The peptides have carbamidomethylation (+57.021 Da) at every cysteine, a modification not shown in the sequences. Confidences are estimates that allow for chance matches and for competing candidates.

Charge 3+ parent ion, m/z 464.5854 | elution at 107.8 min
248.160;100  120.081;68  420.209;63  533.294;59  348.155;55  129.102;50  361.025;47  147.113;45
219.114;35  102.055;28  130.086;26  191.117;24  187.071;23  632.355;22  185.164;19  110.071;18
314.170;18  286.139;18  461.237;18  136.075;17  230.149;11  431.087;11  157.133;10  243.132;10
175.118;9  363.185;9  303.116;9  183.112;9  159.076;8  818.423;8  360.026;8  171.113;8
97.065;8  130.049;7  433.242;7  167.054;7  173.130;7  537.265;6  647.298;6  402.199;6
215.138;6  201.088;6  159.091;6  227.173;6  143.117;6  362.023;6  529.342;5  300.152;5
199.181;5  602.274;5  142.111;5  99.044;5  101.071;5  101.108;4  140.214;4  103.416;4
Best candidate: FAELLGEVLGDTK (99%)
Formula: C63H102N14O21
Calculated monoisotopic mass: 1390.7344 Da
Error: -0.0 ppm
Intensity explained: 75%
Cleavages seen: 10 of 12
Measured neutral mass: 1390.734 Da
Stretches of unproven order: F1-A2, G6-E7
Identified fragments:
K immonium	101.108
E immonium	102.055
F immonium	120.081
y1-H2O	129.102
y1-NH3	130.086
internal-LG-CO	143.117
y1	147.113
internal-GE-CO	159.076
internal-LG	171.113
internal-GE	187.071
a2	191.117
internal-LL-CO	199.181
internal-AE	201.088
internal-EL-CO	215.138
b2	219.114
internal-LL	227.173
y2-H2O	230.149
internal-EL	243.132
y2	248.160
internal-GEV	286.139
internal-AEL	314.170
b3	348.155
y3	363.185
y4-H2O	402.199
y4	420.209
a4	433.242
b4	461.237
y5	533.294
y6	632.355
y8	818.423

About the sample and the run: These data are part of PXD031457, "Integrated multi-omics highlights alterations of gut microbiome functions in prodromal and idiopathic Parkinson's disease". Sample conditions: organism: human gut metagenome; material: feces. Cleavage enzyme: trypsin. The peptides were measured on Q Exactive HF.